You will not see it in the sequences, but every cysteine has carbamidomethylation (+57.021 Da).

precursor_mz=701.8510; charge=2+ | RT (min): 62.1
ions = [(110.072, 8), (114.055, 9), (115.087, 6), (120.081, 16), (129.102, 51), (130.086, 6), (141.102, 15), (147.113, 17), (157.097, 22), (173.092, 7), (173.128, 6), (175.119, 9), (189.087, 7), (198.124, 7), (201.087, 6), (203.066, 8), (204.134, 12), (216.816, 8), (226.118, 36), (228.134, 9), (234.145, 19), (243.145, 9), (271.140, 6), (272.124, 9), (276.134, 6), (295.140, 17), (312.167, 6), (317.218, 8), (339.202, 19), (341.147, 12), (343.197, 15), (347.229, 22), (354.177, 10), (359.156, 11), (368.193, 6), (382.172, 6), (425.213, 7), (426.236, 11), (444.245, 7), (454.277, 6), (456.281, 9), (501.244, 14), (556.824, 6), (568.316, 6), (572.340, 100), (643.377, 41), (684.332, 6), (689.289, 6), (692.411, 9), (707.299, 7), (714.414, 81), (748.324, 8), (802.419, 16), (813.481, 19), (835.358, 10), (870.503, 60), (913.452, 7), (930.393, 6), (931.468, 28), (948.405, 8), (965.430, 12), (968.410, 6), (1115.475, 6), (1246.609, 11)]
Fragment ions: 147.113: y(1); 204.134: y(2); 317.218: y(3); 454.277: y(4); 568.316: y(5); 802.419: y(7); 931.468: y(8); 1246.609: y(11); 157.097: b(2); 272.124: b(3); 359.156: b(4); 130.086: y(1)-NH3; 913.452: y(8)-H2O; 341.147: b(4)-H2O; 129.102: a(2); 110.072: imm(H); 120.081: imm(F)
Top hit: GVDSIESFNHLGK
Probability correct: 99%
Other contenders: none in contention
PTMs: none | Elemental formula: C61H95N17O21 | Error: -1.0 ppm | Bond coverage: 10 of 12 | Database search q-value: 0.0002 | Residues whose order the peaks leave open: G1-V2, S7-F8

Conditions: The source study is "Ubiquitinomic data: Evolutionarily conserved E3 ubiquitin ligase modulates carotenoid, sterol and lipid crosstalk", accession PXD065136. Organism of origin: Phaffia rhodozyma. Experimental condition: strain: CBS 6938; genotype: wild type; material: cells; time: 12 h culture; extract: K-ε-GG ubiquitin remnant peptide enrichment. Enzyme: trypsin. Instrument = Q Exactive HF-X; fragmentation = HCD.